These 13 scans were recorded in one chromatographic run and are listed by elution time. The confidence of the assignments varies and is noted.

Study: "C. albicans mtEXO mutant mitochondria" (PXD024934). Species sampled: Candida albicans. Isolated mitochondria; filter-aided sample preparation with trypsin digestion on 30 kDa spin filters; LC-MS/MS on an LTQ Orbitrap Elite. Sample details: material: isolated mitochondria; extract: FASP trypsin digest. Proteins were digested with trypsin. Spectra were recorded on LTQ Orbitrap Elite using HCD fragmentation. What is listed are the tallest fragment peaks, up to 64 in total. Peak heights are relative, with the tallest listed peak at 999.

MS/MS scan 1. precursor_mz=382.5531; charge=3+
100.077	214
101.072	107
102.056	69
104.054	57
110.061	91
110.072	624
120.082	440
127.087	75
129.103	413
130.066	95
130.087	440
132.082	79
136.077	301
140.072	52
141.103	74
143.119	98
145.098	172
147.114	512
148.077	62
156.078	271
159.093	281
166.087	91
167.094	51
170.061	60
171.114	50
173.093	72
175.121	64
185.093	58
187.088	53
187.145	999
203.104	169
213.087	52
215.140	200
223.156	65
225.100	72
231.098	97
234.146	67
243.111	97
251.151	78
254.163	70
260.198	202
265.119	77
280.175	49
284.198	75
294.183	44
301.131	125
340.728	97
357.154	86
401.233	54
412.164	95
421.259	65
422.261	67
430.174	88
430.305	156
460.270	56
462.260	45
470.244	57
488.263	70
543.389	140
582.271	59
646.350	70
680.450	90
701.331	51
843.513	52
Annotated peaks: immonium E at 102.056, immonium H at 110.072, y1-H2O at 129.103, y1-NH3 at 130.087, immonium Y at 136.077, int IG-CO at 143.119, a2 at 145.098, y1 at 147.114, int IG at 171.114, b2 at 173.093, y3++ at 187.145, int TE-CO at 203.104, int TE-H2O at 213.087, int HI-CO at 223.156, int TE at 231.098, int HI at 251.151, y2 at 260.198, int IGL at 284.198, int YH at 301.131, y6++ at 340.728, int EYH-H2O at 412.164, int HIGL at 421.259, y7++ at 422.261, int EYH at 430.174, y4 at 430.305, y5 at 543.389, y6 at 680.450, y7 at 843.513
Best hit: ATEYHIGLLK picked at isotope +1
Posterior probability: 99%

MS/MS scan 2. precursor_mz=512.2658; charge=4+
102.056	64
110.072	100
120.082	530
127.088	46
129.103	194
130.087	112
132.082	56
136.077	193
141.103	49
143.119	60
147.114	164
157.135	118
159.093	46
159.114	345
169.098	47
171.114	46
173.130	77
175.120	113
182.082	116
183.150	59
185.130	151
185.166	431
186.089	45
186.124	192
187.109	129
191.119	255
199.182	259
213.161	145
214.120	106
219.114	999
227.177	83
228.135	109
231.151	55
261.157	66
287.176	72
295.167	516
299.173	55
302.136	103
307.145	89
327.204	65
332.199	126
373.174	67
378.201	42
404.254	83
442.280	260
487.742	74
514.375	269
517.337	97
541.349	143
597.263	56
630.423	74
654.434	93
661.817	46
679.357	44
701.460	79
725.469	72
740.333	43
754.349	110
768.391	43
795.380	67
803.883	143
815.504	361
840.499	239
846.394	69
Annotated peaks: immonium E at 102.056, y1-H2O at 129.103, y1-NH3 at 130.087, y1 at 147.114, a2 at 199.182, b2 at 227.177, y2 at 307.145, y8++ at 487.742, y13++ at 754.349, y14++ at 803.883
Best hit: IINVVGEPIDDRGPIEC[+57.0215]K and a sodium ion in place of a proton (+21.982 Da), position not fixed by the fragments
Posterior probability: 40%

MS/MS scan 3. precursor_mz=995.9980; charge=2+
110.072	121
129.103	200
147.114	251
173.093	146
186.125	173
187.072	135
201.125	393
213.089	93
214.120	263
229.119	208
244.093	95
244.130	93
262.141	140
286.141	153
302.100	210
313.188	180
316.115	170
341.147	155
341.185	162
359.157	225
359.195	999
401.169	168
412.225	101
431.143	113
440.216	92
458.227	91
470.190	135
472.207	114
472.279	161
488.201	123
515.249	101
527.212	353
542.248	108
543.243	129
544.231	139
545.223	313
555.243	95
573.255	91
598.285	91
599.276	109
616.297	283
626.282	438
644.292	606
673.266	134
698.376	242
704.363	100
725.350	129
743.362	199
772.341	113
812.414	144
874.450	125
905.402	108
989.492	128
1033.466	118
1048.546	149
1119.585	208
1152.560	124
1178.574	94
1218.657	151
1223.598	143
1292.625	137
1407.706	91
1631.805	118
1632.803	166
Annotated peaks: immonium H at 110.072, y1-H2O at 129.103, y1 at 147.114, a2 at 201.125, b2 at 229.119, y2-H2O at 244.130, y2 at 262.141, int EGE at 316.115, int NPE at 341.147, y3-H2O at 341.185, y3 at 359.195, int VNPE at 440.216, y4 at 472.279, b5 at 544.231, b6 at 673.266, y6 at 698.376, b7 at 772.341, y7 at 812.414, y9 at 1048.546, y10 at 1119.585, b11 at 1178.574, y11 at 1218.657, b12 at 1292.625, b15 at 1631.805, b15 isotope at 1632.803
Best hit: DIEGEEVVAHVNPELPDK picked at isotope +1
Posterior probability: 99%

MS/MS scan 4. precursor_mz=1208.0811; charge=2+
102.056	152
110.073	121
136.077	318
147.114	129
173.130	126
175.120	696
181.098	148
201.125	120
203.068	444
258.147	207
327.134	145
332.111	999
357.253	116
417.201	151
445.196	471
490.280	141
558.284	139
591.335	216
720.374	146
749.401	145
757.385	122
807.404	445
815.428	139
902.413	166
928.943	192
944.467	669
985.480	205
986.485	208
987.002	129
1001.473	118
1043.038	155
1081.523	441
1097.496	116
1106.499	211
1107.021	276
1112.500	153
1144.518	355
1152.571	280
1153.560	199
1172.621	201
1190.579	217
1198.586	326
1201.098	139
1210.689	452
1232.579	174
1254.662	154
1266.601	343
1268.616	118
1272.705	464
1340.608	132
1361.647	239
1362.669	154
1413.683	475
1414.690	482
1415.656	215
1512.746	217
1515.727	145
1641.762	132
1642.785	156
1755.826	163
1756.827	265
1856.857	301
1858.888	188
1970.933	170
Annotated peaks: immonium E at 102.056, immonium H at 110.073, y1 at 175.120, b2 at 203.068, b3 at 332.111, a4 at 417.201, b4 at 445.196, y4 at 490.280, b5 at 558.284, y5 at 591.335, y6 at 720.374, y7 at 807.404, b8 at 902.413, y16++ at 928.943, y8 at 944.467, y17++ at 985.480, b9 at 1001.473, y9 at 1081.523, y10 at 1152.571, precursor-H2O++ at 1198.586, y11 at 1266.601, y12 at 1413.683, y12 isotope at 1414.690, y13 at 1512.746, y14 at 1641.762, y15 at 1755.826, y15 isotope at 1756.827, y16 at 1856.857
Best hit: SDEILTNEVFNAHHSETAMLR picked at isotope +1
Posterior probability: 99%

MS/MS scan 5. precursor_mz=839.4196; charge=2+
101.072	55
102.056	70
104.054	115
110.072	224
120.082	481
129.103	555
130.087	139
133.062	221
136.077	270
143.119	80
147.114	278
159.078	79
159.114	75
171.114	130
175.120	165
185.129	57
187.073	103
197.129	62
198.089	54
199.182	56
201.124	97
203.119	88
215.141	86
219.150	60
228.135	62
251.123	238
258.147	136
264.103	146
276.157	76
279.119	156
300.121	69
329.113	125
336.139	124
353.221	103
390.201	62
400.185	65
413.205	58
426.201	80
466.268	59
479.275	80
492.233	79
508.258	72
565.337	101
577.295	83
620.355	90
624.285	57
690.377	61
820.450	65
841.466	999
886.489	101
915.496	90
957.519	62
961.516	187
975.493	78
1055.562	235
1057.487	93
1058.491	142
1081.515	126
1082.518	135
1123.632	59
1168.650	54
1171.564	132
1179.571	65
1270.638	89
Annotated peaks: immonium E at 102.056, immonium M at 104.054, immonium H at 110.072, y1-H2O at 129.103, y1-NH3 at 130.087, immonium Y at 136.077, y1 at 147.114, y2-H2O at 258.147, y2 at 276.157, y4 at 492.233, b6 at 620.355, y9 at 1057.487, y9 isotope at 1058.491
Best hit: AALNHLMYSLASEEK picked at isotope +1
Posterior probability: 35%
Runners-up: AALN[+0.9840]HLMYSLASEEK (confidence 35%)

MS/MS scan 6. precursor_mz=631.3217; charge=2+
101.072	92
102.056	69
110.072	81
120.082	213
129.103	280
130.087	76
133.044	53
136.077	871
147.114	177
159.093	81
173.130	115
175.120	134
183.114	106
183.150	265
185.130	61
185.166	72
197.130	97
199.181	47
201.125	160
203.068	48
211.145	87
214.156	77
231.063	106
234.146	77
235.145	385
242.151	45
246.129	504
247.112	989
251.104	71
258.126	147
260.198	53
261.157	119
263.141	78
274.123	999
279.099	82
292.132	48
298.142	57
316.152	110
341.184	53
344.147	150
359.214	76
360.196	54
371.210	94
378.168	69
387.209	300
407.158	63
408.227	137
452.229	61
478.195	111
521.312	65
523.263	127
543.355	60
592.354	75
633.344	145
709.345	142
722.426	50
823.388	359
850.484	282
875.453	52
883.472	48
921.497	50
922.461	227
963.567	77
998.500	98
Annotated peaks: immonium Q at 101.072, immonium F at 120.082, y1-H2O at 129.103, y1-NH3 at 130.087, immonium Y at 136.077, y1 at 147.114, a2 at 235.145, y2 at 261.157, b2 at 263.141, b3 at 378.168, int DYQ at 407.158, y3 at 408.227, int DYQA at 478.195, y4 at 521.312, y5 at 592.354, y7 at 883.472, y8 at 998.500
Best hit: VYDYQALFNK picked at isotope +1
Posterior probability: 95%

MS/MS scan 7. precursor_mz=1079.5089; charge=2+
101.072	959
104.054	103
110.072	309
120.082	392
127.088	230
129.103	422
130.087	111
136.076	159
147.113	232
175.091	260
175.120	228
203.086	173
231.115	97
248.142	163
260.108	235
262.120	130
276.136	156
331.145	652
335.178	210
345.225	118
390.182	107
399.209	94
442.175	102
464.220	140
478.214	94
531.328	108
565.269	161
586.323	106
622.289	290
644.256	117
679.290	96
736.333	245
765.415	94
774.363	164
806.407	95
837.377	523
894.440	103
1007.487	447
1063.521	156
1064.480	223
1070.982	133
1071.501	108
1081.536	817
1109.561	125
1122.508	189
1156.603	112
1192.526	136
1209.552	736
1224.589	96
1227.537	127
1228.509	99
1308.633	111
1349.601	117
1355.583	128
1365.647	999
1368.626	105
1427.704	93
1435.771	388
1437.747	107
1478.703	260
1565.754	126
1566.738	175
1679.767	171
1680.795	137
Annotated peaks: immonium Q at 101.072, immonium M at 104.054, immonium F at 120.082, y1-H2O at 129.103, y1-NH3 at 130.087, y1 at 147.113, a2 at 175.091, b2 at 203.086, int QF-CO at 248.142, int MQ at 260.108, int FN at 262.120, int QF at 276.136, b3 at 331.145, y3 at 335.178, y4 at 464.220, b4 at 478.214, y5 at 565.269, y6 at 622.289, b6 at 679.290, y7 at 736.333, b7-H2O at 774.363, y8 at 837.377, y10 at 1007.487, y11 at 1122.508, y12-NH3 at 1192.526, y12 at 1209.552, y14 at 1365.647, y16 at 1565.754
Best hit: AMQFNSIGVSDGITNGTEGMK picked at isotope +1
Posterior probability: 99%

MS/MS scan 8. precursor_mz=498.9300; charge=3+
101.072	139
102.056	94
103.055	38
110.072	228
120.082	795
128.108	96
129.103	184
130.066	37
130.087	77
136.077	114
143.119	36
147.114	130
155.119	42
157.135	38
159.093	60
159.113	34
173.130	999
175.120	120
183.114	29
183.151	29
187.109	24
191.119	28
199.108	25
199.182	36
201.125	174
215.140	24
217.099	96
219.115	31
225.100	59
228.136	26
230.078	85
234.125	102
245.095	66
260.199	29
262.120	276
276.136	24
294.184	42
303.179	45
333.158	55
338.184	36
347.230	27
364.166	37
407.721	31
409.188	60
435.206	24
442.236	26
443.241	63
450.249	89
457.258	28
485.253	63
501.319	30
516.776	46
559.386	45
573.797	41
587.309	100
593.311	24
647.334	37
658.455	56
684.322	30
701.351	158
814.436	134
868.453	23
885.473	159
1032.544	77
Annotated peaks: immonium Q at 101.072, immonium H at 110.072, immonium F at 120.082, a2 at 173.130, y1 at 175.120, b2-H2O at 183.114, int FA-CO at 191.119, b2 at 201.125, int FA at 219.115, int LN at 228.136, int FN-CO at 234.125, int FN at 262.120, int FQ at 276.136, y2 at 303.179, int NFA at 333.158, y6++ at 407.721, int FNF at 409.188, y7++ at 443.241, y3 at 450.249, y8++ at 516.776, y9++ at 573.797, y4 at 587.309, y10++ at 647.334, y5-NH3 at 684.322, y5 at 701.351, y6 at 814.436, y7-NH3 at 868.453, y7 at 885.473, y8 at 1032.544
Best hit: TVFNFALNHFQR picked at isotope +1
Posterior probability: 99%

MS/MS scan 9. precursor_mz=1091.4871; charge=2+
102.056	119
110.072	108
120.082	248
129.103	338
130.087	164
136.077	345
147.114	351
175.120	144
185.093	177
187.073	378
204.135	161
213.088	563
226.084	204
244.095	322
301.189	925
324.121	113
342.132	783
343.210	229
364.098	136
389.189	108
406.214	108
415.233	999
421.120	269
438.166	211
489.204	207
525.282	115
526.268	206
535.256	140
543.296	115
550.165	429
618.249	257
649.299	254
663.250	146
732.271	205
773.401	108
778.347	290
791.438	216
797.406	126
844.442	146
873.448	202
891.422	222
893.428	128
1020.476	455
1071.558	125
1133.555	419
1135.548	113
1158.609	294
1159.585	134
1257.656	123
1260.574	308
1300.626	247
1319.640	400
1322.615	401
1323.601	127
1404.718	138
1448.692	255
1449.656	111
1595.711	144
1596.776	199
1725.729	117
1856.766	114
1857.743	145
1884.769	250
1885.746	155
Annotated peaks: a1 at 102.056, immonium F at 120.082, y1-H2O at 129.103, y1-NH3 at 130.087, y1 at 147.114, b2-H2O at 226.084, b2 at 244.095, b3-NH3 at 324.121, int PDE at 342.132, y3-NH3 at 389.189, y3 at 406.214, b4-H2O at 438.166, int PDEF at 489.204, y4 at 535.256, y5 at 649.299, b6 at 732.271, y6 at 778.347, y7 at 891.422, y8 at 1020.476, y9 at 1133.555, y10 at 1319.640, y11 at 1448.692, y12 at 1595.711, b15-H2O at 1884.769, b15-NH3 at 1885.746
Best hit: ENPDEFEWIEIENEQMK picked at isotope +2
Posterior probability: 99%

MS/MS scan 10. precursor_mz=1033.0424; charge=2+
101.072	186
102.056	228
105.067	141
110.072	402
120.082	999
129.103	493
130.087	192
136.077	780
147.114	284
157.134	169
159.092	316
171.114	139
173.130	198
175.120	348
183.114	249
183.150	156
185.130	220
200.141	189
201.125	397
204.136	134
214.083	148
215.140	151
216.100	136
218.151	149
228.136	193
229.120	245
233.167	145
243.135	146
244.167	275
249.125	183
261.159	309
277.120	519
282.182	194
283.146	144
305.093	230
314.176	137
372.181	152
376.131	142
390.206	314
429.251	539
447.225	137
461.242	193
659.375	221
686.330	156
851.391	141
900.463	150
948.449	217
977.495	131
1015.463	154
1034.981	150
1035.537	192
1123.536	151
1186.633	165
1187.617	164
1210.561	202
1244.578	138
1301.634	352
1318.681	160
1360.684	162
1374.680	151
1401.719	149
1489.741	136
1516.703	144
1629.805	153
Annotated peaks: immonium Q at 101.072, immonium E at 102.056, immonium F at 120.082, y1-H2O at 129.103, y1-NH3 at 130.087, y1 at 147.114, y2-H2O at 200.141, y2-NH3 at 201.125, y2 at 218.151, a2 at 249.125, b2 at 277.120, int ELA at 314.176, b3 at 390.206, b4 at 461.242, y6 at 659.375, y13 at 1489.741
Best hit: FELALEC[+57.0215]SNLQVALEQAK picked at isotope +2
Posterior probability: 85%

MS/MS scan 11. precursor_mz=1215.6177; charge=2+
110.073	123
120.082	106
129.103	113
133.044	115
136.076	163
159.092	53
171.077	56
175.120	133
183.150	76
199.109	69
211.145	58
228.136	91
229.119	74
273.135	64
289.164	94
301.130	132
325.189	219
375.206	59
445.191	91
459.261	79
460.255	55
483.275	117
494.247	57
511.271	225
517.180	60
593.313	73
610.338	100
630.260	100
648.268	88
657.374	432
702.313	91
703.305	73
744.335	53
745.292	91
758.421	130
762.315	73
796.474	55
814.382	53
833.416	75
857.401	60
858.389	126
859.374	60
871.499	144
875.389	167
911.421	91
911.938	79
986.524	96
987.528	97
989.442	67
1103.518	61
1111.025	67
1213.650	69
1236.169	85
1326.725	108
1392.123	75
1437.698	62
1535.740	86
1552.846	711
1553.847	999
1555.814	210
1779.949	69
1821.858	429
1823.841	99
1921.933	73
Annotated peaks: immonium C(cam) at 133.044, y1 at 175.120, int LGG at 228.136, y3 at 289.164, int NIP at 325.189, int C[+57.0215]GLN at 445.191, b5-H2O at 517.180, b6-H2O at 630.260, b6 at 648.268, y7 at 657.374, b7-NH3 at 745.292, y8 at 758.421, b7 at 762.315, y9 at 871.499, b8 at 875.389, y10 at 986.524, y10 isotope at 987.528, y12 at 1213.650, y13 at 1326.725, y15 at 1552.846, y15 isotope at 1553.847, y17 at 1779.949
Best hit: SETC[+57.0215]GLNIPELNLDLTPGTLGGR picked at isotope +3
Posterior probability: 98%

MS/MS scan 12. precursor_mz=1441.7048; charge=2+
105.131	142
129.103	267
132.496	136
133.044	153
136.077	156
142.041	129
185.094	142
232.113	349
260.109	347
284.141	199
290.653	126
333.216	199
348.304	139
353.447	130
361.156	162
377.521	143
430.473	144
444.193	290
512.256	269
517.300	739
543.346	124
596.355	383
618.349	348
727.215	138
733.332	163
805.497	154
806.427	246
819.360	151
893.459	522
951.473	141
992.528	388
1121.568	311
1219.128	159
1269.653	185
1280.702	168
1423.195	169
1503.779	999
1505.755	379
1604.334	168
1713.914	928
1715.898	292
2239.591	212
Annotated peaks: y1-H2O at 129.103, a1 at 133.044, int PS at 185.094, a2 at 232.113, b2 at 260.109, int PW at 284.141, y3 at 333.216, b3 at 361.156, b4-H2O at 444.193, int PWVE at 512.256, y5 at 517.300, y6 at 618.349, y8 at 806.427, b7 at 819.360, y9 at 893.459, y10 at 992.528, y11 at 1121.568, y14 at 1503.779, y16 at 1713.914
Best hit: C[+57.0215]VTTLEDDSFPLPWVEVSSTTPSSVK picked at isotope +1
Posterior probability: 90%

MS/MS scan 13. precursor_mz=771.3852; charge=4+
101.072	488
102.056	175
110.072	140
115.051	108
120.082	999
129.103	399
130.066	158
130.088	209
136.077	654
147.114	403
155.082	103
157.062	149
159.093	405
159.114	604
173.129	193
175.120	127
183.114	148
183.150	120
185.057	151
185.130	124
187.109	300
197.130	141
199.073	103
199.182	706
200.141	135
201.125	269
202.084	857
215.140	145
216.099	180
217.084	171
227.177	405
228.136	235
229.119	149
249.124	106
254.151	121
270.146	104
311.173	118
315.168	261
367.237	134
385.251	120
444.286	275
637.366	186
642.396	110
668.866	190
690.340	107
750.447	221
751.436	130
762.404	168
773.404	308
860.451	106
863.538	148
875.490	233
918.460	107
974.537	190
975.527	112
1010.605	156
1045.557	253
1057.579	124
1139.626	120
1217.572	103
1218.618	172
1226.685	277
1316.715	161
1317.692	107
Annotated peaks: immonium Q at 101.072, immonium E at 102.056, immonium H at 110.072, immonium F at 120.082, y1-H2O at 129.103, y1-NH3 at 130.088, y1 at 147.114, immonium W at 159.093, b2-NH3 at 185.057, b2 at 202.084, b3 at 315.168, y7 at 762.404, y8 at 875.490
Best hit: SNLSEFTGDSHFQWIIEDVLGDKSEVK picked at isotope +2
Posterior probability: 90%